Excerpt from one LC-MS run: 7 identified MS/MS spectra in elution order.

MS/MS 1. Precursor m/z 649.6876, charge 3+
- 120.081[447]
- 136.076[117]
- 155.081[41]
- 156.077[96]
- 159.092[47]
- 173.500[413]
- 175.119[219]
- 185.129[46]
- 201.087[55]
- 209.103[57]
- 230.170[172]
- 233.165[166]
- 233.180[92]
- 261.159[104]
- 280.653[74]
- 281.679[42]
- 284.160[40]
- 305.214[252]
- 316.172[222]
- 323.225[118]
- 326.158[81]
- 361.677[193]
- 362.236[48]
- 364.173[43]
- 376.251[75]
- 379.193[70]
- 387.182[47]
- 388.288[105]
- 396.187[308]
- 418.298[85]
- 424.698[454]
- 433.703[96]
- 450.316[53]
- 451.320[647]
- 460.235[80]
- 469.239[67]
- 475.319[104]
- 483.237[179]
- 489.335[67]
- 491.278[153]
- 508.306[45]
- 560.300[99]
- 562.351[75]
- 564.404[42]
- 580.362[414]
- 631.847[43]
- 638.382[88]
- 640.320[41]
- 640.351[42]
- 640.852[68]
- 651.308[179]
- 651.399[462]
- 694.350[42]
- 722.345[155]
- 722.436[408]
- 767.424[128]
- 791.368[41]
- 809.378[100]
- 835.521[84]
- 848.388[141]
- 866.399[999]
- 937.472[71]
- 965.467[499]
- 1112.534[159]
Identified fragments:
| m/z | ion |
|---|---|
| 120.081 | immonium F |
| 185.129 | int LA |
| 201.087 | int AE |
| 233.165 | int FL-CO |
| 261.159 | int FL |
| 281.679 | y_2-H2O^2 |
| 305.214 | whole tag |
| 376.251 | b_1 |
| 451.320 | y_1 |
| 491.278 | b_2 |
| 562.351 | y_2-H2O |
| 580.362 | y_2 |
| 651.308 | b_3 |
| 651.399 | y_3 |
| 694.350 | a_4 |
| 722.345 | b_4 |
| 722.436 | y_4 |
| 791.368 | b_5-H2O |
| 809.378 | b_5 |
| 835.521 | y_5 |
| 848.388 | b_6-H2O |
| 866.399 | b_6 |
| 937.472 | a_7 |
| 965.467 | b_7 |
| 1112.534 | b_8 |
Best candidate: [TMTpro]-ADC[Carbamidomethyl]ASGVFLAAEK[TMTpro], probability 0.99
Modified residues: a TMTpro tag on the N-terminus, carbamidomethylation on C3 and a TMTpro tag on K13
Chemical formula: C73[13C]14H141N17[15N]4O26S
Explained intensity: 57%
Precursor neutral mass: 1946.041 Da

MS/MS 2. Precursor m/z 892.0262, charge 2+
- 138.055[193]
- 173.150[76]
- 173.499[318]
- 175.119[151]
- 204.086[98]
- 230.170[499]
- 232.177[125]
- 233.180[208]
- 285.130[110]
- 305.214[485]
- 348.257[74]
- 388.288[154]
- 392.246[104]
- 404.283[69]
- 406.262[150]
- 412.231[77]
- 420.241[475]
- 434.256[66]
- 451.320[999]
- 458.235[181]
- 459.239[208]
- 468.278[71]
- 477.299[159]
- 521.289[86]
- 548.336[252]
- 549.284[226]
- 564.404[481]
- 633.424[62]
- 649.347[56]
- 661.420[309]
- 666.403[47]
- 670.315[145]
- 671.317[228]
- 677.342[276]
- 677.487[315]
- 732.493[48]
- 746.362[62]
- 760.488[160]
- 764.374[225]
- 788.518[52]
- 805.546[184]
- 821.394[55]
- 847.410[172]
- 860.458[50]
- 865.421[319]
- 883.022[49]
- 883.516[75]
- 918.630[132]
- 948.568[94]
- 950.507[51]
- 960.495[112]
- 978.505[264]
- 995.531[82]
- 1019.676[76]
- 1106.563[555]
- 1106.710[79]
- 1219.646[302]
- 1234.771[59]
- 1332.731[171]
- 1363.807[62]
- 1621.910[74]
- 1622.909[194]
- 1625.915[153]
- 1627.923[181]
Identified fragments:
| m/z | ion |
|---|---|
| 305.214 | whole tag |
| 392.246 | a_1 |
| 420.241 | b_1 |
| 451.320 | y_1 |
| 521.289 | a_2 |
| 549.284 | b_2 |
| 564.404 | y_2 |
| 649.347 | a_3 |
| 677.342 | b_3 |
| 677.487 | y_3 |
| 746.362 | b_4-H2O |
| 764.374 | b_4 |
| 788.518 | y_4-NH3 |
| 805.546 | y_4 |
| 847.410 | b_5-H2O |
| 865.421 | b_5 |
| 883.022 | precursor-H2O^2 |
| 883.516 | precursor-NH3^2 |
| 918.630 | y_5 |
| 950.507 | a_6 |
| 960.495 | b_6-H2O |
| 978.505 | b_6 |
| 1019.676 | y_6 |
| 1106.563 | b_7 |
| 1106.710 | y_7 |
| 1219.646 | b_8 |
| 1234.771 | y_8 |
| 1332.731 | b_9 |
| 1363.807 | y_9 |
Best candidate: [TMTpro]-DEQSTLQLLK[TMTpro], probability 0.99
Modified residues: a TMTpro tag on the N-terminus and a TMTpro tag on K10
Chemical formula: C66[13C]14H137N15[15N]4O25
Explained intensity: 56%
Precursor neutral mass: 1782.038 Da

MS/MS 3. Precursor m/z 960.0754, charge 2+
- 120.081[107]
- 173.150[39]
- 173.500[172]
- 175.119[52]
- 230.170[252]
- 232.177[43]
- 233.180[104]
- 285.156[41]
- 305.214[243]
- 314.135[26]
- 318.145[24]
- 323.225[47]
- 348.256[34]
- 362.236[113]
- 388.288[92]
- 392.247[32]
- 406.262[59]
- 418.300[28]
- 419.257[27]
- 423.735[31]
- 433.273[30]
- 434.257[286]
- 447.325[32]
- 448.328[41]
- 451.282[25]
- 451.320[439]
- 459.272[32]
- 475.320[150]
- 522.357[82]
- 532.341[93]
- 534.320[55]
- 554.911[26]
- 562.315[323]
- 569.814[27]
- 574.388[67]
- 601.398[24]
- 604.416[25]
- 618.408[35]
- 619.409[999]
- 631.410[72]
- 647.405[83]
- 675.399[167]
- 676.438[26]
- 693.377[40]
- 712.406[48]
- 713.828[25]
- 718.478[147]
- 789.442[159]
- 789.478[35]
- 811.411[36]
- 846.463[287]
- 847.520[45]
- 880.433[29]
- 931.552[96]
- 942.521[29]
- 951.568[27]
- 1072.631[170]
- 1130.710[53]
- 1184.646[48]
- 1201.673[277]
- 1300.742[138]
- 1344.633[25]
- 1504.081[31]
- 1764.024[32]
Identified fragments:
| m/z | ion |
|---|---|
| 285.156 | int ING |
| 305.214 | whole tag |
| 406.262 | a_1 |
| 434.257 | b_1 |
| 451.320 | y_1 |
| 522.357 | y_2 |
| 534.320 | a_2 |
| 562.315 | b_2 |
| 601.398 | y_3-H2O |
| 619.409 | y_3 |
| 647.405 | a_3 |
| 675.399 | b_3 |
| 718.478 | y_4 |
| 789.442 | b_4 |
| 846.463 | b_5 |
| 847.520 | y_5 |
| 942.521 | b_6-NH3 |
| 951.568 | precursor-NH3^2 |
| 1072.631 | b_7 |
| 1130.710 | y_8 |
| 1184.646 | b_8-NH3 |
| 1201.673 | b_8 |
| 1300.742 | b_9 |
Best candidate: [TMTpro]-EQINGIIEVPAK[TMTpro], probability 0.99
Modified residues: a TMTpro tag on the N-terminus and a TMTpro tag on K12
Chemical formula: C74[13C]14H149N17[15N]4O25
Explained intensity: 65%
Precursor neutral mass: 1918.136 Da

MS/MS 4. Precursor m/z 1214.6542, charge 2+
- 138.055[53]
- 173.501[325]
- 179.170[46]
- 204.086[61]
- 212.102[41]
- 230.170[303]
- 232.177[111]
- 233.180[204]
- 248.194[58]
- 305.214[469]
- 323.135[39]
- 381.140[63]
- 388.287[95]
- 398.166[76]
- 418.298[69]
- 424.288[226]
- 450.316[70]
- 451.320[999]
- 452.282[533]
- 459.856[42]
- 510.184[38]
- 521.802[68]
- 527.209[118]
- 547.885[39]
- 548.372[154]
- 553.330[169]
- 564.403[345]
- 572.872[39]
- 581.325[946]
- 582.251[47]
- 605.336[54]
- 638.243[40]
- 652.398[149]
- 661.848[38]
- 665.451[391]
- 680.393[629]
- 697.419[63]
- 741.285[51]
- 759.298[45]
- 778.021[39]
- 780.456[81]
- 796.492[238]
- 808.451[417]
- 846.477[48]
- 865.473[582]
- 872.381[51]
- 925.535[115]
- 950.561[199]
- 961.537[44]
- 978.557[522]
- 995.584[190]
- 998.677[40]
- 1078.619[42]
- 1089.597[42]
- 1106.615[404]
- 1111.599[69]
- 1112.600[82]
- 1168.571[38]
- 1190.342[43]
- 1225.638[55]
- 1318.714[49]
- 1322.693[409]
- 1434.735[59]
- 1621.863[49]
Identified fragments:
| m/z | ion |
|---|---|
| 212.102 | int PN |
| 305.214 | whole tag |
| 398.166 | int PNGE |
| 424.288 | a_1 |
| 451.320 | y_1 |
| 452.282 | b_1 |
| 527.209 | int PNGEE |
| 553.330 | a_2 |
| 564.403 | y_2 |
| 581.325 | b_2 |
| 652.398 | a_3 |
| 661.848 | y_9^2 |
| 665.451 | y_3 |
| 680.393 | b_3 |
| 780.456 | a_4 |
| 796.492 | y_4 |
| 808.451 | b_4 |
| 865.473 | b_5 |
| 925.535 | y_5 |
| 950.561 | a_6 |
| 961.537 | b_6-NH3 |
| 978.557 | b_6 |
| 1078.619 | a_7 |
| 1089.597 | b_7-NH3 |
| 1106.615 | b_7 |
| 1111.599 | y_7 |
| 1112.600 | y_7+i |
| 1225.638 | y_8 |
| 1322.693 | y_9 |
Best candidate: [TMTpro]-FEVQGLQPNGEEMTLK[TMTpro], probability 0.99
Modified residues: a TMTpro tag on the N-terminus and a TMTpro tag on K16
Chemical formula: C95[13C]14H176N22[15N]4O33S
Explained intensity: 75%
Precursor neutral mass: 2427.294 Da

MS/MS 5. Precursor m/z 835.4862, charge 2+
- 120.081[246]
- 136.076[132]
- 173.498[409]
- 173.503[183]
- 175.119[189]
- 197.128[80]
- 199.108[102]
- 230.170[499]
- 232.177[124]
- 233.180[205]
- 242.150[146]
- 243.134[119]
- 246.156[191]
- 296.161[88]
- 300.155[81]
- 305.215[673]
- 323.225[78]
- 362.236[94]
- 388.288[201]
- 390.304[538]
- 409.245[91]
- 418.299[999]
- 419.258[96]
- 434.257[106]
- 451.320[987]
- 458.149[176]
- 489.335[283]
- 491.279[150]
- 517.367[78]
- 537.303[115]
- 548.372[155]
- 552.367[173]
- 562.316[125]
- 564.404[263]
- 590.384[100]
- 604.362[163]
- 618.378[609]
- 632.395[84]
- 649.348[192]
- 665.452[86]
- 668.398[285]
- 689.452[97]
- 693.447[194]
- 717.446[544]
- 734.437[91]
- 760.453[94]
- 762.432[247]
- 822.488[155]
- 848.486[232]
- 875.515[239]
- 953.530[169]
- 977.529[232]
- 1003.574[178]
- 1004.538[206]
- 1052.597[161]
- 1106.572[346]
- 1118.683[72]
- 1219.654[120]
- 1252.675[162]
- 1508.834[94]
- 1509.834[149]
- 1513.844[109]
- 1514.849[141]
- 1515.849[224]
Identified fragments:
| m/z | ion |
|---|---|
| 243.134 | int EL |
| 300.155 | int AEV |
| 305.215 | whole tag |
| 390.304 | a_1 |
| 418.299 | b_1 |
| 451.320 | y_1 |
| 489.335 | b_2 |
| 564.404 | y_2 |
| 590.384 | a_3 |
| 618.378 | b_3 |
| 689.452 | a_4 |
| 693.447 | y_3 |
| 717.446 | b_4 |
| 822.488 | y_4 |
| 848.486 | b_5 |
| 953.530 | y_5 |
| 977.529 | b_6 |
| 1052.597 | y_6 |
| 1106.572 | b_7 |
| 1219.654 | b_8 |
| 1252.675 | y_8 |
Best candidate: [TMTpro]-IAEVMEELK[TMTpro], probability 0.99
Modified residues: a TMTpro tag on the N-terminus and a TMTpro tag on K9
Chemical formula: C62[13C]14H130N12[15N]4O22S
Explained intensity: 51%
Precursor neutral mass: 1668.958 Da

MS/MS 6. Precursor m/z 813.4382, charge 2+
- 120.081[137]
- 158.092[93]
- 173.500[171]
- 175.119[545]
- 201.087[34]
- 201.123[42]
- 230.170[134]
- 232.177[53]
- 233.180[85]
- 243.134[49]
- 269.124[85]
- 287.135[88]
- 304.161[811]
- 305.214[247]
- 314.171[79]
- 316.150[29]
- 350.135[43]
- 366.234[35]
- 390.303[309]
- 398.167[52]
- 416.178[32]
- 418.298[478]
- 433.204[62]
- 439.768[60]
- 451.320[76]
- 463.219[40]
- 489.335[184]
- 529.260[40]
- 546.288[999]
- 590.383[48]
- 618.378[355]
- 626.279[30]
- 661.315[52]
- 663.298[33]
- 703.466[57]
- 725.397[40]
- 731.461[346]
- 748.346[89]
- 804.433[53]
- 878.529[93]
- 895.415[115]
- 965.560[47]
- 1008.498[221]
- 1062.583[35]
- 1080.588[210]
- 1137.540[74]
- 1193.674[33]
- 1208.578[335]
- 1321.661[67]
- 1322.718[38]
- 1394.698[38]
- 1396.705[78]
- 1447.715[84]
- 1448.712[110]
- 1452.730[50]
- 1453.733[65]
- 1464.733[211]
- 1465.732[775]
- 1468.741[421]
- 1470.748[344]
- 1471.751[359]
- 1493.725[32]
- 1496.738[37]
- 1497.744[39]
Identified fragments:
| m/z | ion |
|---|---|
| 120.081 | immonium F |
| 158.092 | y_1-NH3 |
| 175.119 | y_1 |
| 201.087 | int AE |
| 243.134 | int EL |
| 287.135 | y_2-NH3 |
| 304.161 | y_2 |
| 305.214 | whole tag |
| 314.171 | int AEL |
| 316.150 | int SDL |
| 350.135 | int FSD |
| 390.303 | a_1 |
| 416.178 | y_3-NH3 |
| 418.298 | b_1 |
| 433.204 | y_3 |
| 463.219 | int LFSD |
| 489.335 | b_2 |
| 529.260 | y_4-NH3 |
| 546.288 | y_4 |
| 590.383 | a_3 |
| 618.378 | b_3 |
| 661.315 | y_5 |
| 703.466 | a_4 |
| 731.461 | b_4 |
| 748.346 | y_6 |
| 804.433 | precursor-H2O^2 |
| 878.529 | b_5 |
| 895.415 | y_7 |
| 965.560 | b_6 |
| 1008.498 | y_8 |
| 1062.583 | b_7-H2O |
| 1080.588 | b_7 |
| 1137.540 | y_9 |
| 1193.674 | b_8 |
| 1208.578 | y_10 |
| 1322.718 | b_9 |
Best candidate: [TMTpro]-IAELFSDLEER, probability 0.99
Modified residues: a TMTpro tag on the N-terminus
Chemical formula: C66[13C]7H117N15[15N]2O24
Explained intensity: 64%
Precursor neutral mass: 1624.862 Da

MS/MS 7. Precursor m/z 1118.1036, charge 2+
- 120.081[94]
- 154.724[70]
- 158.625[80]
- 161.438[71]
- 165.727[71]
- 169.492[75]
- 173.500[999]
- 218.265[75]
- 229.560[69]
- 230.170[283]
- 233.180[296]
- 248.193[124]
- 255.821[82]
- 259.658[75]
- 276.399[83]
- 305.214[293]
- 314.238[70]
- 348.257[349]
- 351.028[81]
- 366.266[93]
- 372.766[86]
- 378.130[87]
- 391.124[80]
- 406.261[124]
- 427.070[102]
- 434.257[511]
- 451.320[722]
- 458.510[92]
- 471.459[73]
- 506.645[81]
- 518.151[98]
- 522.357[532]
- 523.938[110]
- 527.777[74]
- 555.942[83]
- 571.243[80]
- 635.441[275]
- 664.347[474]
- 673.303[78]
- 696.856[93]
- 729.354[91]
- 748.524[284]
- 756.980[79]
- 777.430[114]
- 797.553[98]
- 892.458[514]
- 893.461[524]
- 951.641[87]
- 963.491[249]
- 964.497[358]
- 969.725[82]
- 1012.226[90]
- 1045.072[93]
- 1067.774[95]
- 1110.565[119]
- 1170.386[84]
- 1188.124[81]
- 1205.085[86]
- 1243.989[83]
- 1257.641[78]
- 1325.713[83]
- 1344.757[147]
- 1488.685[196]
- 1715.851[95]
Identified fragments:
| m/z | ion |
|---|---|
| 120.081 | immonium F |
| 305.214 | whole tag |
| 378.130 | int FDD |
| 406.261 | a_1 |
| 434.257 | b_1 |
| 451.320 | y_1 |
| 522.357 | y_2 |
| 635.441 | y_3 |
| 664.347 | b_3 |
| 748.524 | y_4 |
| 777.430 | b_4 |
| 892.458 | b_5 |
| 893.461 | b_5+i |
| 963.491 | b_6 |
| 1110.565 | b_7 |
| 1257.641 | b_8 |
Best candidate: [TMTpro]-ETELDAFFDDLLAK[TMTpro], probability 0.99
Modified residues: a TMTpro tag on the N-terminus and a TMTpro tag on K14
Chemical formula: C90[13C]14H161N17[15N]4O32
Explained intensity: 45%
Precursor neutral mass: 2234.193 Da

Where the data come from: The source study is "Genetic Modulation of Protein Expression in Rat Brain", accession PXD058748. The sample material stems from Rattus norvegicus. enzyme=trypsin. The mass spectrometer used was Orbitrap Fusion, with HCD as the fragmentation method.